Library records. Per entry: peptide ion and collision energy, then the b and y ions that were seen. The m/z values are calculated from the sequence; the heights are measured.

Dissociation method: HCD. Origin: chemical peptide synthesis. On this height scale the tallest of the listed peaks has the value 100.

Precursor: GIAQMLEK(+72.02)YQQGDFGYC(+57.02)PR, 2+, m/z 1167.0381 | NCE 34
171.113 66 b2
175.119 58 y1
242.150 56 b3
272.172 100 y2
370.208 21 b4
501.249 37 b5
614.333 15 b6
652.287 32 y5
743.376 17 b7
971.404 39 y8
1227.521 13 y10

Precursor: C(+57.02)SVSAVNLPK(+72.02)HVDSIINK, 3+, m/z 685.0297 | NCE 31
147.113 100 y1
244.166 7 y4^2
261.156 90 y2
347.138 2 b3
374.240 20 y3
434.170 3 b4
463.259 19 y8^2
564.790 44 b10^2
574.356 44 y5
611.843 80 y10^2
668.385 45 y11^2
682.853 2 b12^2
689.383 17 y6
725.407 12 y12^2
774.941 22 y13^2
783.883 4 b14^2
788.451 11 y7
831.403 4 b8
853.975 35 y15^2
896.967 9 b16^2
903.510 15 y16^2
925.510 33 y8
1222.679 68 y10
1335.763 9 y11
1619.911 2 y14

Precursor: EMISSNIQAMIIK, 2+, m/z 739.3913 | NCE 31
147.113 87 y1
260.197 36 y2
261.090 100 b2
352.212 6 y6^2
373.281 14 y3
374.174 29 b3
461.206 5 b4
465.776 2 y8^2
504.321 8 y4
575.359 26 y5
662.281 2 b6
703.417 33 y6
816.501 38 y7
903.424 4 b8
930.544 6 y8
974.461 55 b9
1017.576 43 y9
1104.608 63 y10
1217.692 35 y11
1218.586 2 b11

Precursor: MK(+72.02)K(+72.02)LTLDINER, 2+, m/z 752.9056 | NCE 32
175.119 53 y1
304.162 100 y2
332.164 67 b2
418.204 13 y3
531.289 36 y4
532.280 68 b3
645.364 5 b4
646.315 20 y5
687.385 11 y10^2
759.400 17 y6
860.447 98 y7
973.531 83 y8
974.523 16 b7
1087.607 1 b8
1173.647 79 y9
1373.763 4 y10

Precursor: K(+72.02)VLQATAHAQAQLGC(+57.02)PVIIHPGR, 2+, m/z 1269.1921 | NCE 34
175.119 12 y1
232.140 14 y2
329.193 13 y3
1191.648 100 b11

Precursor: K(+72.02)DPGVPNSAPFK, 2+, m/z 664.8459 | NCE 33
147.113 19 y1
294.181 4 y2
316.150 44 b2
391.234 30 y3
462.271 5 y4
470.225 6 b4
507.274 10 y10^2
549.303 6 y5
569.293 16 b5
591.793 27 b11^2
760.399 100 y7
859.467 5 y8
916.489 8 y9
1013.541 63 y10
1182.579 39 b11

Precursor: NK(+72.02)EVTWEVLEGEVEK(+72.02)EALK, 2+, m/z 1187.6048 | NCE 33
147.113 30 y1
260.197 13 y2
315.166 100 b2
444.209 76 b3
543.277 24 b4
644.325 18 b5
660.393 18 y5
789.435 23 y6
1074.568 36 y9
1203.610 45 y10
1316.694 34 y11
1831.932 22 y15

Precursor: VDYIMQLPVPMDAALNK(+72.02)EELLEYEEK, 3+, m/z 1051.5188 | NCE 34
147.113 55 y1
215.103 31 b2
276.155 33 y2
378.166 100 b3
405.198 30 y3
491.250 33 b4
568.261 94 y4
622.291 26 b5
697.304 78 y5
750.349 39 b6
810.388 66 y6
863.433 58 b7
923.472 58 y7
1047.501 21 y17^2
1181.557 65 y9
1381.673 21 y10
1495.716 56 y11
1608.800 35 y12

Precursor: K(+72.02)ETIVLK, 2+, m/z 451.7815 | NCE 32
147.113 100 y1
260.197 66 y2
322.187 1 b5^2
330.166 43 b2
359.265 33 y3
431.214 33 b3
472.349 10 y4
544.298 22 b4
573.397 77 y5
643.366 15 b5
702.440 52 y6
756.450 2 b6

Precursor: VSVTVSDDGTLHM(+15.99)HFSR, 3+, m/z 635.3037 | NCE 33
175.119 18 y1
187.108 55 b2
262.151 16 y2
286.176 5 b3
387.224 17 b4
409.219 19 y3
415.690 9 y6^2
472.232 4 y7^2
522.756 4 y8^2
546.278 36 y4
551.267 37 y9^2
608.780 25 y10^2
666.294 16 y11^2
693.314 21 y5
709.810 100 y12^2
759.344 41 y13^2
809.868 63 y14^2
830.373 35 y6
859.402 14 y15^2
860.400 6 b9
902.918 19 y16^2
943.457 13 y7
1101.526 18 y9
1216.553 7 y10
1331.580 8 y11
1418.612 23 y12

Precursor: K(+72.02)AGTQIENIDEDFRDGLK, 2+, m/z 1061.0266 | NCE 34
147.113 22 y1
272.160 36 b2
317.218 18 y3
329.182 40 b3
430.230 18 b4
558.288 31 b5
588.346 13 y5
725.844 12 y12^2
735.415 100 y6
800.415 9 b7
850.442 21 y7
925.450 10 y16^2
931.432 18 b16^2
960.969 21 y17^2
979.484 52 y8
1094.511 78 y9
1207.595 26 y10
1321.638 65 y11
1450.681 75 y12
1563.765 65 y13
1691.823 17 y14
1849.893 15 y16